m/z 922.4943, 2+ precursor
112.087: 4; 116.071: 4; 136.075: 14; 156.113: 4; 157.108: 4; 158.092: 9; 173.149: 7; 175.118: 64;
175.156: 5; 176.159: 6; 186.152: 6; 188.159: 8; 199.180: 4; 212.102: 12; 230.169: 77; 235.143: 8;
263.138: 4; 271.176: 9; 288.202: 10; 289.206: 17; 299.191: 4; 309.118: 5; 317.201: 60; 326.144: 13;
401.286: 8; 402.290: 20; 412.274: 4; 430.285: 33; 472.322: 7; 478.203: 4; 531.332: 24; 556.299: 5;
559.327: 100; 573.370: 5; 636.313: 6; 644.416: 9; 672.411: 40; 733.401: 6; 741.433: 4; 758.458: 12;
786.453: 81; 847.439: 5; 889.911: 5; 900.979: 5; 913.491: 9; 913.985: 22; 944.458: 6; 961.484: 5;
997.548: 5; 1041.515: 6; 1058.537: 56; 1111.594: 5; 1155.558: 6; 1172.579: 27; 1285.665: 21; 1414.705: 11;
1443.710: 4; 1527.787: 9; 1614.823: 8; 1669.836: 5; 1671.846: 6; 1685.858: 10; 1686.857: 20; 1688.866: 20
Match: [TMT6plex]-SLELNPNNC[Carbamidomethyl]TALLR
Est. probability: 0.99
Modified residues: a TMT 6/10/11-plex tag on the N-terminus and carbamidomethylation on C9 | Chemical formula: C75[13C]4H135N22[15N]O25S | Explained intensity: 82% | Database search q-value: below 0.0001 | From protein: Protein SGT1 homolog (Sugt1, Q9CX34) | Location: 71-84 | Order not fixed by the main ion series: none
Labelled peaks:
112.087 → imm R-NH3
157.108 → y1-H2O
158.092 → y1-NH3
175.118 → y1
212.102 → int NP
230.169 → intact tag
271.176 → y2-NH3
288.202 → y2
289.206 → a1
317.201 → b1
326.144 → int NPN
401.286 → y3
402.290 → a2
412.274 → b2-H2O
430.285 → b2
472.322 → y4
531.332 → a3
559.327 → b3
573.370 → y5
644.416 → a4
672.411 → b4
733.401 → y6
758.458 → a5
786.453 → b5
847.439 → y7
913.491 → prec-H2O^2+
913.985 → prec-NH3^2+
944.458 → y8-NH3
961.484 → y8
997.548 → b7
1041.515 → y9-NH3
1058.537 → y9
1111.594 → b8
1155.558 → y10-NH3
1172.579 → y10
1285.665 → y11
1414.705 → y12
1443.710 → b11
1527.787 → y13

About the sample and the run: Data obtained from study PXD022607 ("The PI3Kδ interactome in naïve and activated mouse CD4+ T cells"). Organism(s): Mus musculus. Experimental condition: material: CD4+ T cell blasts; extract: streptavidin affinity purification; mixed: p110δ-AviTag vs control pull-down, unstimulated vs TCR-stimulated. Proteolysis: trypsin. Tandem mass spectra were obtained on Q Exactive Plus by means of HCD fragmentation.